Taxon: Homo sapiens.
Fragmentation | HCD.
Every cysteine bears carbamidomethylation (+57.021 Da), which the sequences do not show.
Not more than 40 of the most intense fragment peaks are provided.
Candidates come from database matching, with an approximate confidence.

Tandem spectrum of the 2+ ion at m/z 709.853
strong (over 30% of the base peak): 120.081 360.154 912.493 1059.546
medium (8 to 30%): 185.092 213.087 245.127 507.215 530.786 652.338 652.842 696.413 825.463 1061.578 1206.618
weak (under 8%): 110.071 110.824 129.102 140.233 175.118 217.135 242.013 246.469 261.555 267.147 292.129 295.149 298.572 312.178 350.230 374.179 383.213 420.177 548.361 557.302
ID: DPFFSESILAHR
Match probability: 99%
Modified residues: none; Monoisotopic mass: 1417.6990 Da; Matched intensity: 80%; Cleavages seen: 9 of 11; Protein match: Myeloid leukemia factor 1 (MLF1, P58340); Residues: 12-23; Protein's organism: Homo sapiens; Precursor neutral mass: 1417.691 Da
Ion assignments: y1+ at 175.118, y2+ at 312.178, y3+ at 383.213, y6+ at 696.413, y7+ at 825.463, y8+ at 912.493, y9+ at 1059.546, y10+ at 1206.618, y11++ at 652.338, b2+ at 213.087, b3+ at 360.154, b4+ at 507.215, y2-NH3+ at 295.149, a2+ at 185.092, internal-PF at 245.127, immonium H at 110.071, immonium F at 120.081, y11++ iso1 at 652.842